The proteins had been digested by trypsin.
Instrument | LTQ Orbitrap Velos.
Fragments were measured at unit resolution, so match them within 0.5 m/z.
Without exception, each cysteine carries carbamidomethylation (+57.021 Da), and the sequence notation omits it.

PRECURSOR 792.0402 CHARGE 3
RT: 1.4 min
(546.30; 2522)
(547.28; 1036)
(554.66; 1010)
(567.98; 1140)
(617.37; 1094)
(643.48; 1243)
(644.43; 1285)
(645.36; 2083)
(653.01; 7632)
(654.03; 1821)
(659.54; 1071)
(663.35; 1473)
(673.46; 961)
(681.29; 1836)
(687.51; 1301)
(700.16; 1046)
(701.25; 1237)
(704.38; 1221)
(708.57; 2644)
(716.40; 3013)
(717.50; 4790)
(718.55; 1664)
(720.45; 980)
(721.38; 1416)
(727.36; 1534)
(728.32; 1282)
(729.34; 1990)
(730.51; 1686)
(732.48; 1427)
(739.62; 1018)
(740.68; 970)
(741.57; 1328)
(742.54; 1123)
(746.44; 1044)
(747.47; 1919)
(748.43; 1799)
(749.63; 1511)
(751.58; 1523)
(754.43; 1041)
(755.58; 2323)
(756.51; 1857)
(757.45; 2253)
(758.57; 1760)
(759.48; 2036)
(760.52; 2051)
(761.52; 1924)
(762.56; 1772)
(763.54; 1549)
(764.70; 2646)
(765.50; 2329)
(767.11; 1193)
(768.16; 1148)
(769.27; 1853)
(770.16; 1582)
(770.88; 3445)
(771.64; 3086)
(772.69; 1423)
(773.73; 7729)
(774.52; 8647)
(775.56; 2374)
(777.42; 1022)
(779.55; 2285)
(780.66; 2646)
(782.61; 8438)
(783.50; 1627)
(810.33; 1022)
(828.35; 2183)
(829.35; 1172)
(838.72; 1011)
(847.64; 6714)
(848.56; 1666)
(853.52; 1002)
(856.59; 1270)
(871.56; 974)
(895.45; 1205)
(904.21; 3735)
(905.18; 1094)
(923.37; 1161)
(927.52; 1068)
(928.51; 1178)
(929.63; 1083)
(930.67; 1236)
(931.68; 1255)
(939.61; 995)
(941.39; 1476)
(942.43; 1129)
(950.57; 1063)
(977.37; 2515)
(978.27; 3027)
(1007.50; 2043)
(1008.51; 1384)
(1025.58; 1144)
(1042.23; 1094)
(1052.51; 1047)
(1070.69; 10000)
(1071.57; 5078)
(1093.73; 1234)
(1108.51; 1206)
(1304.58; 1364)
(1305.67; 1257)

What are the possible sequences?
* SM(ox)GEM(ox)LFLEPVTGSFAVYAHR - 99%

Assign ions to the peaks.
1070.69: y19^2, 773.73: y14^2, 653.01: y12^2, 847.64: y15^2, 717.50: y13^2, 904.21: y16^2, 716.40: y6, 546.30: y4, 828.35: b7, 645.36: y5, 1007.50: y9, 681.29: b6, 941.39: b8, 1008.51: y9 13C, 1108.51: y10, 829.35: b7 13C, 923.37: b8-18, 942.43: b8 13C, 1042.23: y18^2, 950.57: y8, 547.28: y4 13C, 810.33: b7-18

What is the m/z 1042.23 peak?
The ion y18^2 gives the peak at m/z 1042.23; it corresponds to the last 18 residues (EMLFLEPVTGSFAVYAHR), charge 2+.

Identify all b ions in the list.
b6, b7 and b8.

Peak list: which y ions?
y4, y5, y6, y8, y9, y10, y12, y13, y14, y15, y16, y18 and y19.

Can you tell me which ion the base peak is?
m/z 1070.69 = y19^2; the last 19 residues (GEMLFLEPVTGSFAVYAHR), charge 2+.